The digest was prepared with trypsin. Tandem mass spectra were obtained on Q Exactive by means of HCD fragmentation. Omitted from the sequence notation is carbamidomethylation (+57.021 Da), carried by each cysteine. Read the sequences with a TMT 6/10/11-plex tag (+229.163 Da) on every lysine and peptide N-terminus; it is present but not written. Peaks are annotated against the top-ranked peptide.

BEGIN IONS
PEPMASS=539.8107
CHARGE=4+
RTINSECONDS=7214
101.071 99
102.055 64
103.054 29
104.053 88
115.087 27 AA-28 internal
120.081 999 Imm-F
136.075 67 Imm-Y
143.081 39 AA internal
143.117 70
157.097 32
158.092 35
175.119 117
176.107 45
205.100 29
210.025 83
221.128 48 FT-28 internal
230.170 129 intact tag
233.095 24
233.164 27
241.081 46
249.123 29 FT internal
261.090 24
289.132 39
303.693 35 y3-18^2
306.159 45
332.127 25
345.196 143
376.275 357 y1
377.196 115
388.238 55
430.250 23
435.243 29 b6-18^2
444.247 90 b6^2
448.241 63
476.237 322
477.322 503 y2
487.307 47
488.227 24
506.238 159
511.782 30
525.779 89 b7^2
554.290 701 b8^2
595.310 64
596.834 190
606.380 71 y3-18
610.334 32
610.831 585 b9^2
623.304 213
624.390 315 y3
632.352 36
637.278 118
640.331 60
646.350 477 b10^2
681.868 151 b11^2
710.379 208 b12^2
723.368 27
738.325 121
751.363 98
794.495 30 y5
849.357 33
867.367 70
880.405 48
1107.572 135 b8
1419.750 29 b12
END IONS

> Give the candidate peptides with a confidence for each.
- RANNTTYGLAAGLFTK [99%]

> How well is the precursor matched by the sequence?
The theoretical m/z is 539.8112, which gives an error of -0.9 ppm.

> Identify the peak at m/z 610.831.
m/z 610.831, ion b9^2, the first 9 residues (RANNTTYGL), charge 2+.

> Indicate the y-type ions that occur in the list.
y1, y2, y3 and y5.

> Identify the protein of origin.
Aldehyde dehydrogenase 1A1 (Aldh1a1, P24549), residues 420 to 435.